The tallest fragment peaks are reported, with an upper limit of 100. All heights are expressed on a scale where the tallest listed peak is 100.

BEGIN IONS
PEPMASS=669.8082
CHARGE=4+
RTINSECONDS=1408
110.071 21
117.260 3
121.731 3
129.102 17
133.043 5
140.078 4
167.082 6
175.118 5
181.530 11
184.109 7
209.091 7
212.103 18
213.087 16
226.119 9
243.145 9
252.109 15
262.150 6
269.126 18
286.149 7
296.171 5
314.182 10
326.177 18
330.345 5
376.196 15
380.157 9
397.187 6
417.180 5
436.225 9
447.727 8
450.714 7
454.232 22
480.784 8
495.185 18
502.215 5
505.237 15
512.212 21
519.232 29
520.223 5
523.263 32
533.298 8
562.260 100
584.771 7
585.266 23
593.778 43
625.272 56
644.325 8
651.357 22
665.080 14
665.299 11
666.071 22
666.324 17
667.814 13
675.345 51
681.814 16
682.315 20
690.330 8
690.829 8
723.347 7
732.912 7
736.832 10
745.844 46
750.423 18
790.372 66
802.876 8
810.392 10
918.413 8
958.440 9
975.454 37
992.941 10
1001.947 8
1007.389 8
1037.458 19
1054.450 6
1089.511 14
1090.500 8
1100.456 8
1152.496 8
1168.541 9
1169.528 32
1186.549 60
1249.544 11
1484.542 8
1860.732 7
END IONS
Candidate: NKAKSTC(cam)SC(cam)PDLQPNGQDLGENSR
Reliability: 0.99
PTMs: carbamidomethylation on C7 and carbamidomethylation on C9
Chemical formula: C105H174N36O42S2
Backbone bonds with an ion: 14 of 23
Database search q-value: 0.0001
Protein match: Nardilysin (NRDC, O43847)
Organism: Homo sapiens
Stretches of unproven order: N1-K2, K4-C9, P10-D11, G16-D18
What each peak is: imm C(cam) 133.043, y1 175.118, int(PN-CO) 184.109, int(PN) 212.103, int(PD) 213.087, b2-NH3 226.119, b2 243.145, y2 262.150, int(PNG) 269.126, b3-H2O 296.171, b3 314.182, y3 376.196, int(QPNG) 397.187, b11+++ 417.180, y8-H2O++ 450.714, int(PDLQ) 454.232, y4 505.237, int(PNGQD) 512.212, b9++ 519.232, y5 562.260, y11-H2O++ 584.771, y11-NH3++ 585.266, y11++ 593.778, b11++ 625.272, prec-H2O++++ 665.299, y6 675.345, b12++ 681.814, b12++ 13C 682.315, b13-H2O++ 736.832, b13++ 745.844, y9-NH3 958.440, y9 975.454, b18-NH3++ 992.941, b9 1037.458, y10 1089.511, y11-H2O 1168.541, y11-NH3 1169.528, y11 1186.549, b11 1249.544

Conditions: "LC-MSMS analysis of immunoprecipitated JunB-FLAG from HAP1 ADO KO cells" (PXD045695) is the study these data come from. Taxonomy: Homo sapiens. Cleaved with trypsin. Precursors were fragmented using HCD; instrument: Orbitrap Eclipse.